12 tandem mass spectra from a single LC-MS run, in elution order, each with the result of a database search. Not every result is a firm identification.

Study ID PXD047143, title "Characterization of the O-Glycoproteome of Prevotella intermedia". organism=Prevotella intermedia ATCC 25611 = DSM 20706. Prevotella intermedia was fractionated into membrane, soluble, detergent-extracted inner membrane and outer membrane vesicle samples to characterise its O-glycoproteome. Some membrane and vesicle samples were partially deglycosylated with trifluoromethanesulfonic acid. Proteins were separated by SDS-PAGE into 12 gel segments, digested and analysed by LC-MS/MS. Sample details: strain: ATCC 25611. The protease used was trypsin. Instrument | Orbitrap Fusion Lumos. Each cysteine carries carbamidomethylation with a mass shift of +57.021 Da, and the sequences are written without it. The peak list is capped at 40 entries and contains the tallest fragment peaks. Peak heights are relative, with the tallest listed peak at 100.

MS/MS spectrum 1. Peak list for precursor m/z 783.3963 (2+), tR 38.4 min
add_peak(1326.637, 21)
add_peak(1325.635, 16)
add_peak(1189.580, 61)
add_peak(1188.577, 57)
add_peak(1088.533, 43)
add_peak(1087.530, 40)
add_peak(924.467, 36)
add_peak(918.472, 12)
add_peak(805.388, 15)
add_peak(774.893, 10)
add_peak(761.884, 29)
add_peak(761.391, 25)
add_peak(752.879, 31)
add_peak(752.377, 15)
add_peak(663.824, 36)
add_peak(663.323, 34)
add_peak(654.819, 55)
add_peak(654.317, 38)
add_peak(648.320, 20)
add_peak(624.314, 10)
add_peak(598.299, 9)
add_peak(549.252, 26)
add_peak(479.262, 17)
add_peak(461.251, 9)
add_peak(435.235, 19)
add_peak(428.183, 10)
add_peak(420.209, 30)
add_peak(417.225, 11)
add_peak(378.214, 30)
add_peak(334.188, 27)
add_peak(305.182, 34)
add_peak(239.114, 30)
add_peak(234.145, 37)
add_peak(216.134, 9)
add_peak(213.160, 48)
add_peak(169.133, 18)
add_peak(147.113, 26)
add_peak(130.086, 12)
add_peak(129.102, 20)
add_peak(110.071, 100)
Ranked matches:
1) [Delta:H(2)C(2)]-TLHTYYLVEDASK (85%)
Ions assigned: 147.11 is y1+ | 234.15 is y2+ | 305.18 is y3+ | 420.21 is y4+ | 549.25 is y5+ | 648.32 is y6+ | 924.47 is y8+ | 1087.53 is y9+ | 1188.58 is y10+ | 1325.64 is y11+ | 663.32 is y11++ | 378.21 is b3+ | 479.26 is b4+ | 805.39 is b6+ | 918.47 is b7+ | 129.10 is y1-H2O+ | 130.09 is y1-NH3+ | 216.13 is y2-H2O+ | 654.32 is y11-H2O++ | 461.25 is b4-H2O+ | 624.31 is b5-H2O+ | 213.16 is a2+ | 239.11 is internal-HT | 428.18 is internal-TYY | 110.07 is imm H | 654.82 is y11-H2O++ iso1 | 663.82 is y11++ iso1 | 1088.53 is y9+ iso1 | 1189.58 is y10+ iso1 | 1326.64 is y11+ iso1

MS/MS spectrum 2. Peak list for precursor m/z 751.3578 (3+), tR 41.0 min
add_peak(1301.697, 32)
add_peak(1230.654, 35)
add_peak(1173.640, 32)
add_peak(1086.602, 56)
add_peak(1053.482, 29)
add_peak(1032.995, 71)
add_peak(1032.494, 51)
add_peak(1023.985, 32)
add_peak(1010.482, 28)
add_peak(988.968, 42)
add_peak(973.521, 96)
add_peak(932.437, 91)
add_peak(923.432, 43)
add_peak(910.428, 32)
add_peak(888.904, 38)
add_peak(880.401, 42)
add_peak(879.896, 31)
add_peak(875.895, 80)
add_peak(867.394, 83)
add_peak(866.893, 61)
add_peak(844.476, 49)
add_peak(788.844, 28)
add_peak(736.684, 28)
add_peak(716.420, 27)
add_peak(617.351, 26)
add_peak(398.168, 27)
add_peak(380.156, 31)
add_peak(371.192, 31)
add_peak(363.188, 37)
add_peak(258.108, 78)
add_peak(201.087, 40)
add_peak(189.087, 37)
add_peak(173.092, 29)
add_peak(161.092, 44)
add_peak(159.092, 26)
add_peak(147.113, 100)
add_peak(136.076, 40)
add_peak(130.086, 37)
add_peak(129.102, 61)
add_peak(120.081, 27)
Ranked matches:
1) TSSIITYNSGNAVETVTISEK + a calcium ion in place of two protons (+37.947 Da) (site open) (40%)
Ions assigned: 147.11 is y1+ | 363.19 is y3+ | 875.90 is y16++ | 932.44 is y17++ | 1032.49 is y19++ | 189.09 is b2+ | 129.10 is y1-H2O+ | 130.09 is y1-NH3+ | 173.09 is y3-H2O++ | 866.89 is y16-H2O++ | 923.43 is y17-H2O++ | 1023.99 is y19-NH3++ | 258.11 is b3-H2O+ | 371.19 is b4-H2O+ | 161.09 is a2+ | 136.08 is imm Y | 867.39 is y16-H2O++ iso1 | 1033.00 is y19++ iso1

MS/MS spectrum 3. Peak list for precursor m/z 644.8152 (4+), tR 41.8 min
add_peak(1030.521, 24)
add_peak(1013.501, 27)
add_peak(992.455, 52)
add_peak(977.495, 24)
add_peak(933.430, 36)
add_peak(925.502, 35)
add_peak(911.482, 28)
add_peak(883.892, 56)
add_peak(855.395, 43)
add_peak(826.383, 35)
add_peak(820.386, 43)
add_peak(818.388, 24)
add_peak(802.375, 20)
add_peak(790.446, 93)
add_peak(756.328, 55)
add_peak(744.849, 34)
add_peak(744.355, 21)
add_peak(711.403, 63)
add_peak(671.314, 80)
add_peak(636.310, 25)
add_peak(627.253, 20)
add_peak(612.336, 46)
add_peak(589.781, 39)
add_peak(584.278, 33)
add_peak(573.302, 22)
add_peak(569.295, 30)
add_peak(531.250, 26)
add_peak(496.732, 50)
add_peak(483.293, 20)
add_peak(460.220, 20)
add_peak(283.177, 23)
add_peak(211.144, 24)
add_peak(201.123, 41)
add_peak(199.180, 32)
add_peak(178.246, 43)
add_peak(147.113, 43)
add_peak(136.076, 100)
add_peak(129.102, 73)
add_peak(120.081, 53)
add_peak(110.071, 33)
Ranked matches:
1) DIKPGTVVDYFYSVHVGDHE[Methyl]ER (45%)
2) DIKPGTVVDYFYSVHVGDHEE[Methyl]R (45%)
The doubt is over which residue is modified.
Ions assigned (first sequence): 584.28 is y4+ | 756.33 is y6+ | 855.40 is y7+ | 992.46 is y8+ | 496.73 is y8++ | 589.78 is y10++ | 671.31 is y11++ | 744.85 is y12++ | 826.38 is y13++ | 883.89 is y14++ | 933.43 is y15++ | 612.34 is b6+ | 711.40 is b7+ | 925.50 is b9+ | 201.12 is a2+ | 283.18 is internal-KPG | 569.30 is internal-PGTVVD | 110.07 is imm H | 120.08 is imm F | 136.08 is imm Y

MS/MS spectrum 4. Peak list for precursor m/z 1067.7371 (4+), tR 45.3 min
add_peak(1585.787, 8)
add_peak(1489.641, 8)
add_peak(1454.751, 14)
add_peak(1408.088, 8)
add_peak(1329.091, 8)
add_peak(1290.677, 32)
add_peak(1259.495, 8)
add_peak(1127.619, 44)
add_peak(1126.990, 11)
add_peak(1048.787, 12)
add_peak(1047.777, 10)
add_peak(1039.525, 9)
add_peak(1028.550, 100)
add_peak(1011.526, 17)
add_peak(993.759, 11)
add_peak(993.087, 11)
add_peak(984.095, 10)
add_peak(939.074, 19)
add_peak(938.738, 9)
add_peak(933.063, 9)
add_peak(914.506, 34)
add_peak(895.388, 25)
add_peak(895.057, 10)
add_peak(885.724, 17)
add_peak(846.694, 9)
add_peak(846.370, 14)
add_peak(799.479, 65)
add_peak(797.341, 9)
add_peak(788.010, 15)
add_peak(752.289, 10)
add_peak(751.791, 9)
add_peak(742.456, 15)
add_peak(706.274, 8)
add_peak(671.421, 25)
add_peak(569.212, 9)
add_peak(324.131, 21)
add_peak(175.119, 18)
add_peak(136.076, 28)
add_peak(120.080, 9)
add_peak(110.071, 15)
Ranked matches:
1) GEHMNHQFYDNEQDKIHQHFFMYYVNDGAANVLVR as its M+1 isotope (50%)
2) GEHMNHQFYDN[Deamidated]EQDKIHQHFFMYYVNDGAANVLVR (15%)
3) GEHMNHQFYDNEQDKIHQ[Deamidated]HFFMYYVNDGAANVLVR (10%)
4) GEHMNHQFYDNEQ[Deamidated]DKIHQHFFMYYVNDGAANVLVR (10%)
Ions assigned (first sequence): 175.12 is y1+ | 671.42 is y6+ | 742.46 is y7+ | 799.48 is y8+ | 914.51 is y9+ | 1028.55 is y10+ | 1127.62 is y11+ | 1290.68 is y12+ | 324.13 is b3+ | 569.21 is b5+ | 706.27 is b6+ | 1259.50 is b10+ | 751.79 is b12++ | 895.06 is b21+++ | 938.74 is b22+++ | 993.09 is b23+++ | 1011.53 is y10-NH3+ | 110.07 is imm H | 120.08 is imm F | 136.08 is imm Y | 752.29 is b12++ iso1 | 895.39 is b21+++ iso1 | 939.07 is b22+++ iso1

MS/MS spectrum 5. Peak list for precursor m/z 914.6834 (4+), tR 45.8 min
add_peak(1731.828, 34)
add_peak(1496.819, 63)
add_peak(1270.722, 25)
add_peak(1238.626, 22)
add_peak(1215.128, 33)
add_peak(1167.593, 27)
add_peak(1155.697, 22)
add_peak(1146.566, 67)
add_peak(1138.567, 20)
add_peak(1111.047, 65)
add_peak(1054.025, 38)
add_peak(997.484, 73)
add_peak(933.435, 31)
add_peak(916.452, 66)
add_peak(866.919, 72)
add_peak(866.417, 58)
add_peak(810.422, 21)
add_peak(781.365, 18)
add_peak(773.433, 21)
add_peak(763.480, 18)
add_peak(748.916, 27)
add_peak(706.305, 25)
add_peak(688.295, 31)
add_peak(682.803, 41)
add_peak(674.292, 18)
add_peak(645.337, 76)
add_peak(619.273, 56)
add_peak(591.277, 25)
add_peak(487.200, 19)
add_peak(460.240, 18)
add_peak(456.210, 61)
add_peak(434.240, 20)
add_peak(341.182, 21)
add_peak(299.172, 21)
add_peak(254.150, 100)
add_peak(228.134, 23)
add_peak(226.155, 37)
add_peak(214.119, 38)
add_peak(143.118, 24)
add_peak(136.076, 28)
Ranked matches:
1) [Delta:H(2)C(2)]-VQSDYSSTDAGNLANLYVGLCYAHQEKPNWTK (90%)
Ions assigned: 434.24 is y3+ | 645.34 is y5+ | 773.43 is y6+ | 1167.59 is y9+ | 1238.63 is y10+ | 781.37 is y12++ | 1731.83 is y14+ | 866.42 is y14++ | 997.48 is y16++ | 1054.03 is y17++ | 1111.05 is y18++ | 1146.57 is y19++ | 254.15 is b2+ | 341.18 is b3+ | 456.21 is b4+ | 619.27 is b5+ | 706.31 is b6+ | 688.30 is b6-H2O+ | 226.16 is a2+ | 591.28 is a5+ | 228.13 is internal-NL | 299.17 is internal-NLA | 136.08 is imm Y | 866.92 is y14++ iso1

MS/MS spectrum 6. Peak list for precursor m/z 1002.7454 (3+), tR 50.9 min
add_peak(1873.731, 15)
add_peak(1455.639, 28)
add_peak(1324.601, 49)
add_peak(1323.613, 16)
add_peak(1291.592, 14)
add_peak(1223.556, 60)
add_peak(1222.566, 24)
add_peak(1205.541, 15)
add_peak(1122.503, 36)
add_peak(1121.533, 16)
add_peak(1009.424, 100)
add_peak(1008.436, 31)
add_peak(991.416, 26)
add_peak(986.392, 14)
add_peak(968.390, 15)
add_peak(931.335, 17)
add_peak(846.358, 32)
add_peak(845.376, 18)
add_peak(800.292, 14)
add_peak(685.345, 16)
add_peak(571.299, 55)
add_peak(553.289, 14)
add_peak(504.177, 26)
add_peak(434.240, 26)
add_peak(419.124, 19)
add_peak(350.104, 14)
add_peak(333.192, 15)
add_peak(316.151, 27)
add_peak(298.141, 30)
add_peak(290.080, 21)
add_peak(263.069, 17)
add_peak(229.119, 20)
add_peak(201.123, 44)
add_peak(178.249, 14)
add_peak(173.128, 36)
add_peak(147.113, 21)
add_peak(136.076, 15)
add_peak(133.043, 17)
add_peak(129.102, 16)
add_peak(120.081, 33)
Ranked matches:
1) VTDMSSMFSFCEEMTTIYCN[Deamidated]HTWK (90%)
Ions assigned: 147.11 is y1+ | 333.19 is y2+ | 434.24 is y3+ | 571.30 is y4+ | 846.36 is y6+ | 1009.42 is y7+ | 1122.50 is y8+ | 1223.56 is y9+ | 1324.60 is y10+ | 1455.64 is y11+ | 201.12 is b2+ | 316.15 is b3+ | 986.39 is b9+ | 129.10 is y1-H2O+ | 553.29 is y4-H2O+ | 991.42 is y7-H2O+ | 1205.54 is y9-H2O+ | 298.14 is b3-H2O+ | 968.39 is b9-H2O+ | 173.13 is a2+ | 290.08 is internal-CE | 419.12 is internal-CEE | 120.08 is imm F | 133.04 is imm C(cam) | 136.08 is imm Y

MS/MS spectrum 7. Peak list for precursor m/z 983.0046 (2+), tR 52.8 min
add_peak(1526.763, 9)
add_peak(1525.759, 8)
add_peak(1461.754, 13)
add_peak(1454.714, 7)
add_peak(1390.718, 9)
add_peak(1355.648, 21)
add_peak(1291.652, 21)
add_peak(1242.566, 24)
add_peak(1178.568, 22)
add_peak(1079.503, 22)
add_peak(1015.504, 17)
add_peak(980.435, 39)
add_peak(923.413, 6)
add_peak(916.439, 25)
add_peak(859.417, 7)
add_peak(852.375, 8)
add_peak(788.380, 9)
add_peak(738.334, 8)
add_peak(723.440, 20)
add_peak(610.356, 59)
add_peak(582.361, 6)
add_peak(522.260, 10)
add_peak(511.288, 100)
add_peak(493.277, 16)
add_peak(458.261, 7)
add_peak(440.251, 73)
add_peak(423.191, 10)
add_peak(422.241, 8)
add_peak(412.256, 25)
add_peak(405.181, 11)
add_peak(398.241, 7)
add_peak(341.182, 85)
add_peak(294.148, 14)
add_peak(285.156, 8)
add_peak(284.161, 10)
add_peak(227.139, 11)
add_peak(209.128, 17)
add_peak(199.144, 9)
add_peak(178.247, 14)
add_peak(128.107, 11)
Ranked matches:
1) [Acetyl]-LAGGVAVLYVGANSEVEM[Oxidation]K (90%)
Ions assigned: 294.15 is y2+ | 423.19 is y3+ | 522.26 is y4+ | 738.33 is y6+ | 852.38 is y7+ | 923.41 is y8+ | 980.44 is y9+ | 1079.50 is y10+ | 1242.57 is y11+ | 1355.65 is y12+ | 1454.71 is y13+ | 1525.76 is y14+ | 227.14 is b2+ | 284.16 is b3+ | 341.18 is b4+ | 440.25 is b5+ | 511.29 is b6+ | 610.36 is b7+ | 723.44 is b8+ | 405.18 is y3-H2O+ | 458.26 is y4-CH4SO+ | 788.38 is y7-CH4SO+ | 859.42 is y8-CH4SO+ | 916.44 is y9-CH4SO+ | 1015.50 is y10-CH4SO+ | 1178.57 is y11-CH4SO+ | 1291.65 is y12-CH4SO+ | 1390.72 is y13-CH4SO+ | 1461.75 is y14-CH4SO+ | 209.13 is b2-H2O+ | 422.24 is b5-H2O+ | 493.28 is b6-H2O+ | 128.11 is a1+ | 199.14 is a2+ | 412.26 is a5+ | 582.36 is a7+ | 285.16 is internal-AGGV | 1526.76 is y14+ iso1

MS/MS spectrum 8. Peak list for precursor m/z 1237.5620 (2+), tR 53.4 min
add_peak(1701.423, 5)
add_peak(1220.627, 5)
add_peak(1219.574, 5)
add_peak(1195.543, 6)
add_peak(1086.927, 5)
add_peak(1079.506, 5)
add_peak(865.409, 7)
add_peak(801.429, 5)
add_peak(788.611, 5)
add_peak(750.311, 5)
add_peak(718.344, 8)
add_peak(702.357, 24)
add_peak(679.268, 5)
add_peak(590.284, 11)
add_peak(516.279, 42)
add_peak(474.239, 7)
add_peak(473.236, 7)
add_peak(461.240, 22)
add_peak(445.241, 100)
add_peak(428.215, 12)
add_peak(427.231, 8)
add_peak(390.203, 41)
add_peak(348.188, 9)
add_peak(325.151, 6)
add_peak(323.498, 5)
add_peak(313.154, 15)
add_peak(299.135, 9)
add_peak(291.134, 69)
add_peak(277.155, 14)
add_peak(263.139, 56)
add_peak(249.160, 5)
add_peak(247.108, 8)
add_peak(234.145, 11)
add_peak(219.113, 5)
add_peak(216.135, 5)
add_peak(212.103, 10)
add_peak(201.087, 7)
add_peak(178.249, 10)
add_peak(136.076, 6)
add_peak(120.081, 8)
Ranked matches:
1) [Delta:H(2)C(2)]-TYVAEQFDSNVDDYVWAPNSK (90%)
Ions assigned: 234.15 is y2+ | 348.19 is y3+ | 445.24 is y4+ | 516.28 is y5+ | 702.36 is y6+ | 801.43 is y7+ | 291.13 is b2+ | 390.20 is b3+ | 461.24 is b4+ | 590.28 is b5+ | 718.34 is b6+ | 865.41 is b7+ | 216.14 is y2-H2O+ | 427.23 is y4-H2O+ | 428.22 is y4-NH3+ | 263.14 is a2+ | 201.09 is internal-AE | 212.10 is internal-PN | 299.14 is internal-PNS | 120.08 is imm F | 136.08 is imm Y

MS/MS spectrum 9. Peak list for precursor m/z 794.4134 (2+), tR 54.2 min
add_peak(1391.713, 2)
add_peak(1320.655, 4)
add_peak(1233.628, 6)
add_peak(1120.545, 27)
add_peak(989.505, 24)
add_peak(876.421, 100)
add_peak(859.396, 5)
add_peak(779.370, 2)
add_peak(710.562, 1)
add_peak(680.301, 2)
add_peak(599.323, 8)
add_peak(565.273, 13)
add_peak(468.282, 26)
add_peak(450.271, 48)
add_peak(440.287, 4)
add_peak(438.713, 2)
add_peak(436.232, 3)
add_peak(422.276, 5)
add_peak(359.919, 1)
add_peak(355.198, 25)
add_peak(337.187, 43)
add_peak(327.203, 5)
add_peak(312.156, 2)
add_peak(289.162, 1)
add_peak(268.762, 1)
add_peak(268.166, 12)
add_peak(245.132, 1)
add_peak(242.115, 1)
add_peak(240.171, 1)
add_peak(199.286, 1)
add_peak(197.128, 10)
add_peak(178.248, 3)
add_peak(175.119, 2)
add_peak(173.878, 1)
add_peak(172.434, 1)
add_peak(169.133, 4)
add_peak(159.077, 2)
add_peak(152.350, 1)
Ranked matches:
1) [Delta:H(2)C(2)]-LGASLMIPVDEFNR (90%)
Ions assigned: 175.12 is y1+ | 289.16 is y2+ | 436.23 is y3+ | 565.27 is y4+ | 680.30 is y5+ | 779.37 is y6+ | 876.42 is y7+ | 438.71 is y7++ | 989.51 is y8+ | 1120.55 is y9+ | 1233.63 is y10+ | 1320.66 is y11+ | 197.13 is b2+ | 268.17 is b3+ | 355.20 is b4+ | 468.28 is b5+ | 599.32 is b6+ | 859.40 is y7-NH3+ | 337.19 is b4-H2O+ | 450.27 is b5-H2O+ | 169.13 is a2+ | 240.17 is a3+ | 327.20 is a4+ | 440.29 is a5+ | 159.08 is internal-AS | 245.13 is internal-LM | 312.16 is internal-PVD

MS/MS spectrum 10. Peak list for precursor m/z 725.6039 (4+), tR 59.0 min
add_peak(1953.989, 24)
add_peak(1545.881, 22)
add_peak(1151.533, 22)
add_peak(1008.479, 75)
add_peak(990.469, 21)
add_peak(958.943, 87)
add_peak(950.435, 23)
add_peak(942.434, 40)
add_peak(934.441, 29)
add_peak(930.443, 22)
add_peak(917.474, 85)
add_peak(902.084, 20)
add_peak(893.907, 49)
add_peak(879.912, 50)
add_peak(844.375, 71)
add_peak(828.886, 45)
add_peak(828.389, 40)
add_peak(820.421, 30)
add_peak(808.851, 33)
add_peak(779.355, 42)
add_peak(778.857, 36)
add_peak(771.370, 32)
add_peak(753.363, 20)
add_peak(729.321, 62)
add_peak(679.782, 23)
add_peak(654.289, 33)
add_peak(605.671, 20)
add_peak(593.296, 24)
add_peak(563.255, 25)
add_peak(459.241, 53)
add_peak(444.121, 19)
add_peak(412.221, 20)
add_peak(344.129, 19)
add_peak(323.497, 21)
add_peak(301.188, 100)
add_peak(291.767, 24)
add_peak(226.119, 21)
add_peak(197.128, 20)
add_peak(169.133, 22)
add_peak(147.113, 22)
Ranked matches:
1) VPMDINTIVGTYDVVMPVPGAVYEPGK plus a calcium ion in place of two protons (+37.947 Da), site not determined (40%)
Ions assigned: 147.11 is y1+ | 301.19 is y3+ | 593.30 is y5+ | 820.42 is y8+ | 917.47 is y9+ | 459.24 is y9++ | 879.91 is y16++ | 930.44 is y17++ | 958.94 is y18++ | 1008.48 is y19++ | 197.13 is b2+ | 771.37 is b7+ | 412.22 is y4-H2O+ | 950.44 is y18-NH3++ | 753.36 is b7-H2O+ | 169.13 is a2+ | 226.12 is internal-PGA | 344.13 is internal-PMD

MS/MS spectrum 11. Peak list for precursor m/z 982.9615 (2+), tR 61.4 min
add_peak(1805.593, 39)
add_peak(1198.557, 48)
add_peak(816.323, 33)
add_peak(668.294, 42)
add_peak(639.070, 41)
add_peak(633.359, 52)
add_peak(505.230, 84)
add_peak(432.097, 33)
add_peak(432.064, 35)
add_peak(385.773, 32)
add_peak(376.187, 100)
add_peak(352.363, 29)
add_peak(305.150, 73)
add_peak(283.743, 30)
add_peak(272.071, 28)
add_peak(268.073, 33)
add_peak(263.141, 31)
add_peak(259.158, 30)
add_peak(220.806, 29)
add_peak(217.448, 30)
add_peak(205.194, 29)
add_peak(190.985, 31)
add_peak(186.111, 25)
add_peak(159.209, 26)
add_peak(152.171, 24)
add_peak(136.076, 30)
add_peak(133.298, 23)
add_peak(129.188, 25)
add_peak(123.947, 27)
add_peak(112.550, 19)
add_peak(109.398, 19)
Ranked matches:
1) [Formyl]-YLAEYVESADYPEFIK (40%)
Ions assigned: 633.36 is y5+ | 1198.56 is y10+ | 305.15 is b2+ | 376.19 is b3+ | 505.23 is b4+ | 668.29 is b5+ | 136.08 is imm Y

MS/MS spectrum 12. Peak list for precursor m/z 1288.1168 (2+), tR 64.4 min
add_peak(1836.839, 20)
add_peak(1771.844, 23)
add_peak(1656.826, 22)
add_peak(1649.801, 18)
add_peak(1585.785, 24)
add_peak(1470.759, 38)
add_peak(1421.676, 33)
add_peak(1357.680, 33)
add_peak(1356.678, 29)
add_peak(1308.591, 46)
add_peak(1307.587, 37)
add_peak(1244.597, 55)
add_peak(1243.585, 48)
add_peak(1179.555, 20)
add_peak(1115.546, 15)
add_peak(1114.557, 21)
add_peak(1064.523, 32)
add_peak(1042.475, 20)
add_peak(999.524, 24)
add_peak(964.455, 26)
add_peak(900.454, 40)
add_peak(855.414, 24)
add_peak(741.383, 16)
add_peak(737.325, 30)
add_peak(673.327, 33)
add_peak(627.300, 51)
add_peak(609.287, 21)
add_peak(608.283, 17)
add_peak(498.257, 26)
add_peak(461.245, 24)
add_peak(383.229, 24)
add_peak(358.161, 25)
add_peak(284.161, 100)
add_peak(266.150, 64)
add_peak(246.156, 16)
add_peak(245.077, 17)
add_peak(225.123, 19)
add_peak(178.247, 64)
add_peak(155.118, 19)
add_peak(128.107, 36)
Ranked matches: no peptide assigned